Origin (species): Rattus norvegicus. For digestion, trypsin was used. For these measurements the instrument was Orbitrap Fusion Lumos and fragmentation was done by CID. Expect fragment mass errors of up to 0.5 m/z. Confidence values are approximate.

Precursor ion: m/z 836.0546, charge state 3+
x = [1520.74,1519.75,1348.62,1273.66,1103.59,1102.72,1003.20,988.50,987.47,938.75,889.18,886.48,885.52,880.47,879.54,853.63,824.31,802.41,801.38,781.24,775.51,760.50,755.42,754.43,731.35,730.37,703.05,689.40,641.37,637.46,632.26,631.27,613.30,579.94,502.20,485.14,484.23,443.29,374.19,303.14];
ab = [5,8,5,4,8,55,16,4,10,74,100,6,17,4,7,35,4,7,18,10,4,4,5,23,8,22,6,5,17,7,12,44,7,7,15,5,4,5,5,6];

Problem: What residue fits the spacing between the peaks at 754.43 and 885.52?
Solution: Taking the difference yields 131.09, in agreement with methionine (M), residue mass 131.04.

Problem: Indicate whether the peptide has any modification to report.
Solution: The answer is yes: a TMT 6/10/11-plex tag on the N-terminus.

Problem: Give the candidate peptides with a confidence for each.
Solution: [+229.1629]-SPNIIMSDADMDWAVEQAHF (secure, 99%)

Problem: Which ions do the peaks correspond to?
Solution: 889.18 = b14++; 938.75 = b15++; 1102.72 = b18++; 631.27 = y5; 853.63 = b13++; 754.43 = b5; 730.37 = y6; 801.38 = y7; 641.37 = b4; 885.52 = b6; 1003.20 = b16++; 502.20 = y4; 632.26 = y5 isotope; 987.47 = y8; 731.35 = y6 isotope; 1519.75 = b12; 613.30 = y5-H2O; 637.46 = b10++; 303.14 = y2; 886.48 = b6 isotope; 703.05 = b11++; 1348.62 = y11; 1520.74 = b12 isotope; 443.29 = b6++; 755.42 = b5 isotope; 374.19 = y3; 988.50 = y8 isotope; 1273.66 = b10; 760.50 = b12++; 484.23 = y4-H2O

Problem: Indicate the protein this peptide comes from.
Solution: Aldehyde dehydrogenase, mitochondrial (Aldh2, P11884), residues 292 to 311.

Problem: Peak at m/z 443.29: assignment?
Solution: At m/z 443.29 the ion is b6++, which denotes the first 6 residues (SPNIIM), charge 2+.